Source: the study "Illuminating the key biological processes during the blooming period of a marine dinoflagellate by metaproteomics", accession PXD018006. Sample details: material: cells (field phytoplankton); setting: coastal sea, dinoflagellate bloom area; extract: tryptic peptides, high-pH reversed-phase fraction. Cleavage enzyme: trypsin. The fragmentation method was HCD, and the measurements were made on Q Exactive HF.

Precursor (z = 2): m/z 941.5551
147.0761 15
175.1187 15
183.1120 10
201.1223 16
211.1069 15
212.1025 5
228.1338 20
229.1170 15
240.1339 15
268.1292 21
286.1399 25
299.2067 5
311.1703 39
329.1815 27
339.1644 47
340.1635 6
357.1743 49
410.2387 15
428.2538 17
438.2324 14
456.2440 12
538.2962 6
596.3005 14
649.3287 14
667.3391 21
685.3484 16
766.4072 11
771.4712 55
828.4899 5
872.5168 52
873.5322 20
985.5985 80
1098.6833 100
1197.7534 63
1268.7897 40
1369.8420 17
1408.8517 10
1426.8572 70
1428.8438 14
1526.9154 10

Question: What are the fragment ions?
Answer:
m/z 1098.6833: y10
m/z 985.5985: y9
m/z 1426.8572: y14
m/z 1197.7534: y11
m/z 771.4712: y7
m/z 872.5168: y8
m/z 357.1743: b4
m/z 339.1644: b4-H2O
m/z 1268.7897: y12
m/z 329.1815: a4
m/z 286.1399: b3
m/z 268.1292: b3-H2O
m/z 667.3391: b8-H2O
m/z 228.1338: VGA internal
m/z 1369.8420: y13
m/z 685.3484: b8
m/z 201.1223: a2
m/z 211.1069: b2-H2O
m/z 229.1170: b2
m/z 175.1187: y1
m/z 438.2324: b5-H2O
m/z 596.3005: b7-H2O
m/z 456.2440: b5
m/z 766.4072: b9-H2O
m/z 1408.8517: y14-H2O

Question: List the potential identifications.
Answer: EVGAVGTAVIITPIATITR
How sure: 0.99

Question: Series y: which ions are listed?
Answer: y1, y7, y8, y9, y10, y11, y12, y13 and y14.

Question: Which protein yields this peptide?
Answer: Branched-chain-amino-acid transaminase (PCOR1329_LOCUS11656, A0ABN9QG74, Prorocentrum cordatum), residues 291 to 309; it is shared, with other genes numbering 1.